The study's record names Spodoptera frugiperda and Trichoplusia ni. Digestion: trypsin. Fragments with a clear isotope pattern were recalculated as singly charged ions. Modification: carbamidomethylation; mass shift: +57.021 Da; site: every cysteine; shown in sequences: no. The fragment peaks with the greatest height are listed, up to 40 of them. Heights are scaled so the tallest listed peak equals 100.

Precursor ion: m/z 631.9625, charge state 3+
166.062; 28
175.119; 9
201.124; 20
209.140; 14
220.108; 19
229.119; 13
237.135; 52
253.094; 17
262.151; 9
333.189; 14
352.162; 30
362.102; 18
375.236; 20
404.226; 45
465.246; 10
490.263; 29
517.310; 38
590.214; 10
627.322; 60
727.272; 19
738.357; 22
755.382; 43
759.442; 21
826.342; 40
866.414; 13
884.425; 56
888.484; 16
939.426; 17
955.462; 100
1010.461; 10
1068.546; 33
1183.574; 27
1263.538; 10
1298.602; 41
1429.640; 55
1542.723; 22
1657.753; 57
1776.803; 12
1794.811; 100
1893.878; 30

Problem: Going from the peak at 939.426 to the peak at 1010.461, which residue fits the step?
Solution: Peak-to-peak difference 71.035; matches alanine (A), residue mass 71.037.

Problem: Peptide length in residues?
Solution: 16 residues long.

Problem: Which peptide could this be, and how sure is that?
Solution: VHDIMDDIAEQHDISR [confident]

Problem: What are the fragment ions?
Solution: y1 at 175.119, y2 at 262.151, y3 at 375.236, y4 at 490.263, y5 at 627.322, y6 at 755.382, y7 at 884.425, y8 at 955.462, y9 at 1068.546, y10 at 1183.574, y11 at 1298.602, y12 at 1429.640, y13 at 1542.723, y14 at 1657.753, y15 at 1794.811, b2 at 237.135, b3 at 352.162, b4 at 465.246, b7 at 826.342, b8 at 939.426, b9 at 1010.461, y6-NH3 at 738.357, y7-H2O at 866.414, y15-H2O at 1776.803, a2 at 209.140, p at 1893.878, internal IS at 201.124, internal DI at 229.119, internal HD at 253.094, internal MDD at 362.102

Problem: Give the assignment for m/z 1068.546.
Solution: The signal at m/z 1068.546 corresponds to y9, namely the last 9 residues (IAEQHDISR), charge 1+.